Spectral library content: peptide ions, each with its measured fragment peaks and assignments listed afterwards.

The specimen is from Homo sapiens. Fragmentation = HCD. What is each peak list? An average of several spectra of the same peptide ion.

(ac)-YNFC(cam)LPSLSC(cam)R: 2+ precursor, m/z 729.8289
120.081	6	F immonium
129.102	5	?
130.086	3	?
133.043	4	C(cam) immonium
136.075	6	Y immonium
147.113	6	?
165.102	1	?
175.119	5	y1
178.086	15	a1
178.241	2	?
183.112	1	int(SL-H2O)
183.149	2	?
201.123	3	int(SL)
206.081	16	b1
216.097	1	?
227.066	1	?
234.123	7	int(NF-CO)
243.133	1	?
246.126	1	int(C(cam)L-CO)
260.196	4	?
262.119	4	int(NF)
274.122	1	int(C(cam)L)
308.106	3	int(FC(cam))
314.112	2	?
320.124	31	b2
331.139	10	?
335.148	2	y2
360.179	2	y6++
420.228	2	?
422.148	3	int(NFC(cam))
422.180	7	y3
439.198	7	a3
460.274	1	?
467.192	16	b3
484.220	4	?
514.970	2	?
519.187	7	?
532.979	2	?
535.268	2	y4
536.213	14	?
622.296	5	y5
627.223	2	b4
649.298	1	?
659.320	1	?
701.338	2	y6-H2O
702.326	4	y6-NH3
708.671	1	?
719.349	100	y6
832.433	23	y7
904.480	3	?
975.441	1	y8-NH3
992.464	25	y8
1019.485	1	?
1032.575	2	?
1139.534	7	y9
Confidence: confident

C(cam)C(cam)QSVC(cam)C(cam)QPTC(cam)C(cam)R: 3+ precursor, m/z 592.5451
101.071	4	Q immonium
116.017	5	?
133.043	34	a1
139.050	3	?
157.098	2	?
161.038	2	?
171.113	2	?
175.119	6	y1
178.065	17	?
179.049	3	?
185.092	2	?
198.088	2	?
230.060	2	?
268.092	2	?
272.173	2	?
276.102	2	?
289.097	11	int(C(cam)Q)
293.074	2	a2
295.116	2	?
300.114	1	?
304.043	2	?
304.121	6	?
309.113	3	?
318.118	6	?
321.069	14	b2
329.128	2	?
335.150	6	y2
338.096	6	?
347.144	13	y5++
352.629	3	?
358.119	5	?
398.131	3	?
402.170	2	y6-H2O++
428.166	2	?
449.128	15	b3
475.198	2	int(C(cam)QSV)
478.156	3	y3-NH3
482.675	2	y7-NH3++
495.181	8	y3
518.150	14	b4-H2O
526.209	2	?
536.160	14	b4
562.691	3	y8-NH3++
575.203	2	?
589.224	3	?
596.229	12	y4
600.192	2	?
607.237	3	a5
617.218	18	b5-H2O
635.229	13	b5
652.256	2	?
675.272	8	y5-H2O
676.262	5	y5-NH3
693.282	100	y5
694.333	2	?
704.252	3	?
777.245	2	b6-H2O
786.303	2	?
795.258	4	b6
803.330	1	y6-H2O
804.316	9	y6-NH3
821.343	7	y6
964.345	5	y7-NH3
981.372	6	y7
Confidence: confident

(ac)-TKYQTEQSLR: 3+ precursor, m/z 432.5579
101.071	11	Q immonium
102.055	20	E immonium
116.071	14	a1
126.055	4	?
129.066	6	?
129.102	24	?
130.050	5	?
136.076	42	Y immonium
158.093	9	y1-NH3
167.081	4	?
171.113	10	?
173.129	8	int(SL-CO)
175.119	50	y1
181.098	10	?
195.077	3	?
195.113	6	?
201.124	3	int(SL)
203.103	5	int(TE-CO)
208.145	4	?
210.124	8	?
212.103	4	?
213.087	3	int(TE-H2O)
231.098	4	int(TE)
236.140	12	?
240.098	4	?
243.146	7	y4-H2O++
254.150	16	b2-H2O
271.177	8	y2-NH3
272.161	6	b2
275.104	4	?
288.203	17	y2
289.164	3	?
292.130	14	int(YQ)
292.166	4	int(KY)
301.151	3	?
306.145	4	?
319.174	4	?
320.161	4	?
327.130	3	?
337.188	6	?
358.141	3	?
358.209	5	y3-NH3
365.183	7	?
375.236	66	y3
389.251	4	?
399.204	5	?
402.245	4	?
417.214	5	b3-H2O
434.196	8	?
435.224	5	b3
468.256	4	?
485.284	16	y4-H2O
486.267	35	y4-NH3
503.294	100	y4
576.806	3	y9++
597.300	15	?
614.327	17	y5-H2O
632.338	23	y5
646.321	6	b5-H2O
715.379	3	y6-H2O
733.385	16	y6
844.421	4	y7-NH3
861.444	4	y7
1024.509	4	y8
Confidence: confident

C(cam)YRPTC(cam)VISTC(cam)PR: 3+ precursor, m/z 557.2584
116.017	2	?
133.043	10	a1
173.128	1	int(IS-CO)
175.119	3	y1
178.064	2	?
185.165	2	?
201.124	2	int(IS)
232.112	2	?
255.146	7	y2-NH3
262.086	1	int(TC(cam))
267.129	1	y4++
272.172	7	y2
296.107	5	a2
321.069	2	?
330.650	2	b5-H2O++
339.164	2	?
339.656	2	b5++
348.168	3	?
365.161	4	?
374.166	6	?
383.660	1	?
396.668	6	?
397.658	3	?
405.673	15	?
409.703	4	?
410.666	8	b6-H2O++
415.176	3	y3-NH3
419.671	17	b6++
423.700	5	?
432.203	8	y3
455.208	9	?
463.177	1	b3-NH3
469.205	7	b7++
480.203	5	b3
487.246	1	?
515.241	1	y4-H2O
533.251	19	y4
577.310	1	?
584.262	5	?
602.274	2	y5-H2O
603.258	2	y5-NH3
620.283	100	y5
650.311	2	a5
660.293	3	b5-H2O
673.839	5	y11++
678.304	8	b5
678.359	3	?
697.346	2	?
715.357	2	y6-H2O
716.346	1	y6-NH3
733.368	51	y6
747.325	18	?
755.372	2	y12++
791.442	2	?
794.308	2	?
810.340	4	a6
821.310	1	b6-NH3
832.436	8	y7
838.335	32	b6
909.409	18	a7
920.379	1	b7-NH3
937.403	33	b7
1022.493	2	a8
1050.482	2	b8
Confidence: confident

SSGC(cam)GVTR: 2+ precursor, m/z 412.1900
101.071	5	?
102.055	15	?
112.087	3	R-NH3 immonium
116.017	3	?
117.066	4	int(SG-CO)
127.051	3	int(SG-H2O)
128.107	3	?
129.066	27	?
129.102	17	?
130.087	5	?
133.043	19	C(cam) immonium
145.061	5	int(SG)
147.077	52	a2
147.113	4	?
155.118	2	?
157.061	15	b2-H2O
158.093	6	y1-NH3
169.061	3	?
175.072	26	b2
175.119	30	y1
184.072	5	?
190.065	4	int(GC(cam)-CO)
191.023	5	?
196.072	4	?
201.033	6	?
214.083	19	b3-H2O
218.060	10	int(GC(cam))
249.120	6	?
259.140	15	y2-NH3
266.078	3	?
273.103	4	?
275.081	6	int(GC(cam)G)
276.167	22	y2
288.204	4	?
289.423	3	?
296.648	12	y5++
301.115	3	?
301.142	5	?
305.091	3	int(SGC(cam))
307.640	3	?
316.089	4	?
317.129	2	int(C(cam)GV)
346.155	4	?
375.236	12	y3
384.126	3	?
401.289	4	?
414.072	3	?
414.210	5	?
414.247	6	y4-H2O
415.229	3	y4-NH3
418.691	4	?
432.257	100	y4
471.231	3	?
558.301	3	?
561.322	3	?
575.260	4	y5-NH3
592.288	37	y5
632.281	3	y6-NH3
642.340	3	?
649.310	99	y6
714.354	3	?
718.330	4	y7-H2O
736.341	14	y7
746.325	6	?
Confidence: confident